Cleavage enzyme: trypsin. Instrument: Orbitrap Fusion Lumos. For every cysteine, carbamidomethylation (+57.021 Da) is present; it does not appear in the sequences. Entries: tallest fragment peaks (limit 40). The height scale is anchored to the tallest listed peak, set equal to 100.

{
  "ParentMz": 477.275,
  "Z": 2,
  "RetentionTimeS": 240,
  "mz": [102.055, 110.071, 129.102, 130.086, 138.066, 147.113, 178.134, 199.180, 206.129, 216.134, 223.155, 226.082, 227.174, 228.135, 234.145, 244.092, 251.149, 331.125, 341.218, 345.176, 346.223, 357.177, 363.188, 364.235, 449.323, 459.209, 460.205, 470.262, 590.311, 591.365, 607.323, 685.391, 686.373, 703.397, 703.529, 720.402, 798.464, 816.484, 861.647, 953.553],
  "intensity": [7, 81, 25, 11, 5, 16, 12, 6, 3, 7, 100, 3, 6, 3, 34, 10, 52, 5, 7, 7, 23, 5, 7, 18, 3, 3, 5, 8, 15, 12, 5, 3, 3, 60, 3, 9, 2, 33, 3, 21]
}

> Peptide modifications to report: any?
Negative.

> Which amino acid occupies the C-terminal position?
Lysine [K].

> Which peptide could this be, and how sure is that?
HILINESK
ID confidence: secure, 99%

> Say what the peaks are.
E immonium = 102.055, H immonium = 110.071, y1-18 = 129.102, y1-17 = 130.086, y1 = 147.113, int. IL-28 = 199.180, y2-18 = 216.134, a2 = 223.155, int. NE-18 = 226.082, int. IL = 227.174, int. IN = 228.135, y2 = 234.145, int. NE = 244.092, b2 = 251.149, int. NES = 331.125, int. LIN = 341.218, y3-18 = 345.176, b3-18 = 346.223, int. INE = 357.177, y3 = 363.188, b3 = 364.235, y4-17 = 460.205, int. LINE = 470.262, y5 = 590.311, b5 = 591.365, y6-18 = 685.391, y6-17 = 686.373, y6 = 703.397, b6 = 720.402, y7-18 = 798.464, y7 = 816.484

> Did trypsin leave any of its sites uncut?
None were missed.

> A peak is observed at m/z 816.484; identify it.
m/z 816.484 is labelled y7, which refers to the last 7 residues (ILINESK), charge 1+.

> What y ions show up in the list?
y1, y2, y3, y5, y6 and y7.